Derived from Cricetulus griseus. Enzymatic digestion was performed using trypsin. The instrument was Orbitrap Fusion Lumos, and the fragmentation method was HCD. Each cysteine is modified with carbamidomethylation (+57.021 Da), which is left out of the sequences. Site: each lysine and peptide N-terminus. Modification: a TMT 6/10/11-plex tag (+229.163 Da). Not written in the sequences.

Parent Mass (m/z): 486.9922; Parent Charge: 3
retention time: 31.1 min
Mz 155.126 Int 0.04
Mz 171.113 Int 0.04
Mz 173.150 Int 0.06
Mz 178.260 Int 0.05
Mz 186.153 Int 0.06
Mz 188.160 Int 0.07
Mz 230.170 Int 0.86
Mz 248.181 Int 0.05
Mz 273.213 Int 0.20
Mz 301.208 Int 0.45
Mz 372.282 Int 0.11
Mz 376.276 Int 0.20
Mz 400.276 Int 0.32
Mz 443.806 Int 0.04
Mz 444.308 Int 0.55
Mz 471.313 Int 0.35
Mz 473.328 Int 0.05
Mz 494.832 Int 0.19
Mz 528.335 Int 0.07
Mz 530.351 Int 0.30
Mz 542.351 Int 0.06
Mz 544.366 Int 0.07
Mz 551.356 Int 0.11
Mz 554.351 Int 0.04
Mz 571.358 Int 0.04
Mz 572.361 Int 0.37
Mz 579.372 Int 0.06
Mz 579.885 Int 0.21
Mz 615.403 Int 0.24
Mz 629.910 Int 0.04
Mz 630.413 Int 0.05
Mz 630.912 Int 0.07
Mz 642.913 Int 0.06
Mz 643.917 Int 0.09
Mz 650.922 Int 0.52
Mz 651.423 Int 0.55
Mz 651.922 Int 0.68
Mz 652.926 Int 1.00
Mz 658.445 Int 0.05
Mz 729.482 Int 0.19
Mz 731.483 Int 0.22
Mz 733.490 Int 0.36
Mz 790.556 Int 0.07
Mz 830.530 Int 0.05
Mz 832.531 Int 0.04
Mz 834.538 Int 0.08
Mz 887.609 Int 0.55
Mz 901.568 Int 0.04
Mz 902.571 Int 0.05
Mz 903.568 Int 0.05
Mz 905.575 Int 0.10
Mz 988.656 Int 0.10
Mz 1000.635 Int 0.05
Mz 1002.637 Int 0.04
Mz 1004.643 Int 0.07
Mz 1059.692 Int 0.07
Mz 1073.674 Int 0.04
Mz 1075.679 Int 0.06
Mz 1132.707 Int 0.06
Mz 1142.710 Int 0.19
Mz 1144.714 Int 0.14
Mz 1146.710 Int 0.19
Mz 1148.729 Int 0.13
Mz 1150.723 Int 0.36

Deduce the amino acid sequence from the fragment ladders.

The 3+ precursor ion, m/z 486.9922, has neutral mass 1457.955 Da.

y ions read from the C-terminal end; the starting point is water plus a proton (19.018):
y1 376.276: +357.258 = K(+229.16)
y3 790.556: +414.280 = a gap that may be G + K(+229.16) (this step gives no order)
y4 887.609: +97.053 = P
y5 988.656: +101.047 = T
y6 1059.692: +71.036 = A
Last y ion to MH+: 399.27 = a gap that may be A + V, or G + L/I, after taking off the terminal +229.16 (this step gives no order)

For the b series, read from the N-terminus and start from a proton (1.007):
b1 301.208: +300.201 = A with the terminal +229.16
b2 400.276: +99.068 = V
b3 471.313: +71.037 = A
b4 572.361: +101.048 = T

These singly charged ions give only part of the sequence: AVATP[414.280 Da]K.

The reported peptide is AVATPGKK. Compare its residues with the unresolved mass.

GK(tmt) weighs 414.279, for the gap of 414.280.
Total: 1457.954 Da calculated, 1457.955 Da from the precursor.

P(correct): 0.99
Interpreted peaks: {"230.170": "intact tag", "444.308": "y4++", "887.609": "y4+", "301.208": "b1+", "572.361": "b4+", "471.313": "b3+", "400.276": "b2+", "530.351": "y6++", "579.885": "y7++", "273.213": "a1+", "376.276": "y1+", "494.832": "y5++", "372.282": "a2+", "988.656": "y5+", "790.556": "y3+", "1059.692": "y6+", "544.366": "a4+", "542.351": "b7++", "554.351": "b4-H2O+"}